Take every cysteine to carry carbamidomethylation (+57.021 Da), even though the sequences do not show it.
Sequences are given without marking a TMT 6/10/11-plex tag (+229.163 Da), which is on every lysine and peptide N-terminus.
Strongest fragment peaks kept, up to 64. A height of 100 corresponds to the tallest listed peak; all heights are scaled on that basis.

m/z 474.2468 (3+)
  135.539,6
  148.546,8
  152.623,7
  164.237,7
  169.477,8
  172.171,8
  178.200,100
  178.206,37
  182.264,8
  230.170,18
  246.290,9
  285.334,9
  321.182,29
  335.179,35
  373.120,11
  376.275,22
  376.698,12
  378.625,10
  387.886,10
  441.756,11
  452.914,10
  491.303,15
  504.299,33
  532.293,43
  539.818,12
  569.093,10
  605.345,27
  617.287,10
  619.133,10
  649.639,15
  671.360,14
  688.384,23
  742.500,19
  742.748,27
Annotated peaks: 376.275 -> y1 +K; 491.303 -> y2 +D; 605.345 -> y3 +N; 376.698 -> y4 2+ +M(ox); 532.293 -> b4; 335.179 -> b5 2+ +H; 688.384 -> y4-CH4SO; 504.299 -> a4; 452.914 -> p-CH4SO 3+; 230.170 -> whole tag
Interpretation: GSGTHM(ox)NDK [99%]
PTMs: oxidation on M6 | Formula: C52[13C]8H99N15[15N]2O20S | Intensity explained: 38% | Precursor neutral mass: 1419.719 Da | Residues whose order the peaks leave open: G1-T4

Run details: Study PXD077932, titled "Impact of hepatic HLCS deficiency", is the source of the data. organism=Mus musculus. Protein cleavage by trypsin. Recorded with HCD fragmentation (instrument: Orbitrap Fusion Lumos).